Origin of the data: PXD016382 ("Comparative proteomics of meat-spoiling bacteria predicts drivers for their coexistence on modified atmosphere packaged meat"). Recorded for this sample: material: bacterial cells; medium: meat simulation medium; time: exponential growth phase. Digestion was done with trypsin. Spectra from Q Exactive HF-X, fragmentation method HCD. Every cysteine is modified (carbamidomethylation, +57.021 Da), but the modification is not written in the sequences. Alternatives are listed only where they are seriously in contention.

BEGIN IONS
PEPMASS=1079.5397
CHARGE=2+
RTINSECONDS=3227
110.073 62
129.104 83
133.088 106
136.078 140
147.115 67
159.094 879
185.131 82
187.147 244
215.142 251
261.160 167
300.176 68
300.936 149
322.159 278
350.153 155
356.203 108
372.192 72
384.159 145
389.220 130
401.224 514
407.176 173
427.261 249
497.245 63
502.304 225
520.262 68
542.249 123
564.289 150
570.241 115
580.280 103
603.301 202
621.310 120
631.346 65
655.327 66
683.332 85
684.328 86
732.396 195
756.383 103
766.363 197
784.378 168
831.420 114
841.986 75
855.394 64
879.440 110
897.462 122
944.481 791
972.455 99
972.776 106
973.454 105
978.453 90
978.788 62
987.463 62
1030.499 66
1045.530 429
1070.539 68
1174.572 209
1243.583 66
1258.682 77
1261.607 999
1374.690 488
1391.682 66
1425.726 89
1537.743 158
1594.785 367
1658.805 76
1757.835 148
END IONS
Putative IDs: {"TIWYGYISETPDTELQNK": 0.99}
Modified residues: none
Monoisotopic mass: 2157.0266 Da
Precursor mass error: +17.7 ppm
Backbone bonds with an ion: 15 of 17
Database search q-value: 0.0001
From protein: Uncharacterized protein (RAK27_04505, A0AAW9JQP5)
Peak assignments:
- 129.104: y1-H2O
- 136.078: imm(Y)
- 147.115: y1
- 159.094: imm(W)
- 187.147: a2
- 215.142: b2
- 261.160: y2
- 300.176: int IW
- 322.159: int WY-CO
- 350.153: int WY
- 372.192: y3-NH3
- 384.159: int YGY
- 389.220: y3
- 401.224: b3
- 407.176: int WYG
- 497.245: int YGYI
- 502.304: y4
- 520.262: int IWYG
- 564.289: b4
- 570.241: int WYGY
- 603.301: b5-H2O
- 621.310: b5
- 631.346: y5
- 684.328: int PDTELQ
- 732.396: y6
- 756.383: a6
- 766.363: b6-H2O
- 784.378: b6
- 897.462: b7
- 944.481: y8
- 1045.530: y9
- 1070.539: prec-H2O++
- 1174.572: y10
- 1261.607: y11
- 1374.690: y12
- 1537.743: y13
- 1594.785: y14
- 1757.835: y15